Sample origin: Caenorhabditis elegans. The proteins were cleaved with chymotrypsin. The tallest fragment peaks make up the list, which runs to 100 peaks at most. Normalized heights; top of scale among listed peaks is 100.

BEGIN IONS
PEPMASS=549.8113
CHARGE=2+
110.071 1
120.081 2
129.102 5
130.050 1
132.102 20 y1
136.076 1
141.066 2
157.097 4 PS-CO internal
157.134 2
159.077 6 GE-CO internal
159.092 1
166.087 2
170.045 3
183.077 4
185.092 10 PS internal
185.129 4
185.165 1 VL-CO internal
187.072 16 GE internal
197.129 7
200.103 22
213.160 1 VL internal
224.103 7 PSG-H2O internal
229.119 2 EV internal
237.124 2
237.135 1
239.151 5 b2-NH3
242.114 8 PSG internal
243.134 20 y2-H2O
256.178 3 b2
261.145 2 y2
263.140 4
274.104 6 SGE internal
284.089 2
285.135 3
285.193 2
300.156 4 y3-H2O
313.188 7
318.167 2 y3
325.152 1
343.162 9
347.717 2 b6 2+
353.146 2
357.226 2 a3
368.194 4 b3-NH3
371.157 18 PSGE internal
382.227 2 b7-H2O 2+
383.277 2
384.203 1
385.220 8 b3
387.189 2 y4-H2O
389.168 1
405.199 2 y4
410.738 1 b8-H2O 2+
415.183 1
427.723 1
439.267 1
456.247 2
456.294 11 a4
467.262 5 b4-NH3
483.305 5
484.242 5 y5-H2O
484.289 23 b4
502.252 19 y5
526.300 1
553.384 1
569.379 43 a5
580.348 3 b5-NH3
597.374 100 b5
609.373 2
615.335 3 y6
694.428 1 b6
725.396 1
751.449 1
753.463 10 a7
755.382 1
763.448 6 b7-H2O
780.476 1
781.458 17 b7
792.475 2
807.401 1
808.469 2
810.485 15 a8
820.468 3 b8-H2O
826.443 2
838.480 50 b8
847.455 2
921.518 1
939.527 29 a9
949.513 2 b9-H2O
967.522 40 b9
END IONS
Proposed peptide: VREVLPSGEL - 0.99
Monoisotopic mass: 1097.6081 Da
Bond coverage: 8 of 9
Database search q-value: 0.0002
Observed mass: 1097.608 Da
Residues the ladder does not order: V1-R2